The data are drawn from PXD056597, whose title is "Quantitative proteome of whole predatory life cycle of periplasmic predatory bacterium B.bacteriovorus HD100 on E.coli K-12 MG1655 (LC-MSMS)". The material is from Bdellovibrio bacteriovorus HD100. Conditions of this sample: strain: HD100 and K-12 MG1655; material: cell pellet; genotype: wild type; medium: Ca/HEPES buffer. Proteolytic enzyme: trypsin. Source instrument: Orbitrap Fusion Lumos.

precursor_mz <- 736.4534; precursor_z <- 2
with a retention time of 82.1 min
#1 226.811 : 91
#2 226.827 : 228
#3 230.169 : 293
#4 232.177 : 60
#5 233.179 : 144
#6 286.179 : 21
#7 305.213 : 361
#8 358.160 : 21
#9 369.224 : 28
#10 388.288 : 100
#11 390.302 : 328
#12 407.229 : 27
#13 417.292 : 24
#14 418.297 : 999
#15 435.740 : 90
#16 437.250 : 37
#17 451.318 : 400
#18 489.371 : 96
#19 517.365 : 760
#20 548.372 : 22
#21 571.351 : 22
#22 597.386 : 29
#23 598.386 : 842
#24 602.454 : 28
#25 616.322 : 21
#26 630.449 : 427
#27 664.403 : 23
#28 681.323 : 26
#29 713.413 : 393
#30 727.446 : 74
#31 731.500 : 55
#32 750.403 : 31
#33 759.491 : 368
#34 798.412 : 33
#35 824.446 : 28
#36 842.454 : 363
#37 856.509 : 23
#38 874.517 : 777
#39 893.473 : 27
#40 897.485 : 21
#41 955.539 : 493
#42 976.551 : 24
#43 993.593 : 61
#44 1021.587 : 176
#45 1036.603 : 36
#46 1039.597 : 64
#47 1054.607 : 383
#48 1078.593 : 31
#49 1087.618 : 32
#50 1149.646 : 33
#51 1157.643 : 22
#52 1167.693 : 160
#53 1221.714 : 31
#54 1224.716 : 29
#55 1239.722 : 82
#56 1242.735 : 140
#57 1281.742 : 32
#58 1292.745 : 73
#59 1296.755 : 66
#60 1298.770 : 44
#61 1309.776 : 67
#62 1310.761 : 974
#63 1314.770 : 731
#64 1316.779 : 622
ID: (tmtpro)-LVLEDFK(tmtpro) (prob. 99%)
Modifications: a TMTpro tag on the N-terminus and a TMTpro tag on K7
Calculated mass: 1470.8943 Da
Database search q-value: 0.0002
Species: Bdellovibrio bacteriovorus
Measured neutral mass: 1470.892 Da
Order taken from the database: none
Peaks accounted for: 451.318 -> y1; 598.386 -> y2; 713.413 -> y3; 842.454 -> y4; 955.539 -> y5; 1054.607 -> y6; 418.297 -> b1; 517.365 -> b2; 630.449 -> b3; 759.491 -> b4; 874.517 -> b5; 1021.587 -> b6; 824.446 -> y4-H2O; 1036.603 -> y6-H2O; 856.509 -> b5-H2O; 390.302 -> a1; 489.371 -> a2; 602.454 -> a3; 731.500 -> a4; 993.593 -> a6; 727.446 -> p-H2O²⁺; 358.160 -> internal-LED; 305.213 -> cleaved tag